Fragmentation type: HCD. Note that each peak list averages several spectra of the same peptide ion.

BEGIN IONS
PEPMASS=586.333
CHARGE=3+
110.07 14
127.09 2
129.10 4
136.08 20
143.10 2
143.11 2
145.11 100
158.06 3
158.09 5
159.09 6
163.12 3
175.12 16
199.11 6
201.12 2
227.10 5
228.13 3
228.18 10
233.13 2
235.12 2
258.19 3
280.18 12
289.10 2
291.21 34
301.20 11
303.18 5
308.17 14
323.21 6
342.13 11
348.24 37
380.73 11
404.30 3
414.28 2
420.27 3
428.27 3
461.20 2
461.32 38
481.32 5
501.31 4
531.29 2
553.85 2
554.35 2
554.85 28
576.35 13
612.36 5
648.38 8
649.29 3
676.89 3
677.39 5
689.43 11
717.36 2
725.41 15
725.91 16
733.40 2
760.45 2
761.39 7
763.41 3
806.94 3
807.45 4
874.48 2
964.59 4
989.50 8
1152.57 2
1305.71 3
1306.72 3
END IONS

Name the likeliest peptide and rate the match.
#1 [+144.1021]-YPEDFK[+144.1021]LDIGK[+144.1021] (99%)

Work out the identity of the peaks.
145.11 -> cleaved tag; 461.32 -> y3; 348.24 -> y2; 291.21 -> y1; 554.85 -> y7^2; 136.08 -> imm Y; 725.91 -> y10^2 iso1; 725.41 -> y10^2; 308.17 -> b1; 576.35 -> y4; 280.18 -> a1; 689.43 -> y5; 342.13 -> int PED; 648.38 -> int DFK[+144.1021]L; 761.39 -> int PEDFK[+144.1021]; 199.11 -> int PE-CO; 481.32 -> y6^2; 612.36 -> y8^2; 227.10 -> int PE; 501.31 -> int K[+144.1021]LD; 649.29 -> b4; 676.89 -> y9^2; 420.27 -> int FK[+144.1021]; 874.48 -> int PEDFK[+144.1021]L

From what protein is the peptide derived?
Endoplasmic reticulum-resident calcium binding protein (ERC, Q8IIR7), residues 290 to 300.

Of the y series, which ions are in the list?
y1, y2, y3, y4, y5, y6, y7, y8, y9 and y10.

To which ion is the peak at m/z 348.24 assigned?
m/z 348.24 = y2; the last 2 residues (GK), charge 1+.

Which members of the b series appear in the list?
b1 and b4.